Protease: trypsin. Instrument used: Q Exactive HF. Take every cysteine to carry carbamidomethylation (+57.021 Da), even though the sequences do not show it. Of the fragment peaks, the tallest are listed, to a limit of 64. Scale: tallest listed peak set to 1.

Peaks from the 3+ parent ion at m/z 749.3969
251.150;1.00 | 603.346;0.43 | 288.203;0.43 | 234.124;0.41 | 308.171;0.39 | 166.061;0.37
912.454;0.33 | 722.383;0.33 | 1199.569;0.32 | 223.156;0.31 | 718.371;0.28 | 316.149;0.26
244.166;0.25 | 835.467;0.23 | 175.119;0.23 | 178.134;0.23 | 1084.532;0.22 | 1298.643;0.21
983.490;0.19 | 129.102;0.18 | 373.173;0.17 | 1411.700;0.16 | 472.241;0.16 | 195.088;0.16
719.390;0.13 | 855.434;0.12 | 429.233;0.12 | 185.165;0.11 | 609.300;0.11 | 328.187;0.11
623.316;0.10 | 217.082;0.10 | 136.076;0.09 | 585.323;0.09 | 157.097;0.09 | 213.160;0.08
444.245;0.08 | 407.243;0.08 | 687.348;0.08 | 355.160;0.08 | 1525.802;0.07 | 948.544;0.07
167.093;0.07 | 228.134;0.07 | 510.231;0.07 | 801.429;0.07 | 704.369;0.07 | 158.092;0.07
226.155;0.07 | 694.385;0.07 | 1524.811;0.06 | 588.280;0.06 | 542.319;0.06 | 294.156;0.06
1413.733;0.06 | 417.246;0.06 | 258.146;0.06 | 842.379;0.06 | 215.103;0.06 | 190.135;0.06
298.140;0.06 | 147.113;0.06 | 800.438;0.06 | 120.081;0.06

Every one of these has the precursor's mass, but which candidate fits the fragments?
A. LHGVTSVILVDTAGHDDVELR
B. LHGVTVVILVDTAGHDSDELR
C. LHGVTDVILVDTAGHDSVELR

It's C: LHGVTDVILVDTAGHDSVELR.

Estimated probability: 99%
Peaks accounted for: y1 (175.119), y2 (288.203), y3 (417.246), y5 (603.346), y6 (718.371), y7 (855.434), y8 (912.454), y9 (983.490), y10 (1084.532), y11 (1199.569), y12 (1298.643), y13 (1411.700), y14 (1524.811), b2 (251.150), b3 (308.171), b4 (407.243), b6 (623.316), b7 (722.383), b8 (835.467), b9 (948.544), y1-NH3 (158.092), b7-H2O (704.369), a2 (223.156), a7 (694.385), int GV-CO (129.102), int GV (157.097), int HG-CO (167.093), int VI-CO (185.165), int HG (195.088), int VI (213.160), int DV (215.103), int TD (217.082), int GVT (258.146), int HGV (294.156), int VTD-H2O (298.140), int VTD (316.149), int DVI (328.187), int GVTD (373.173), int TDVI (429.233), y14 iso1 (1525.802)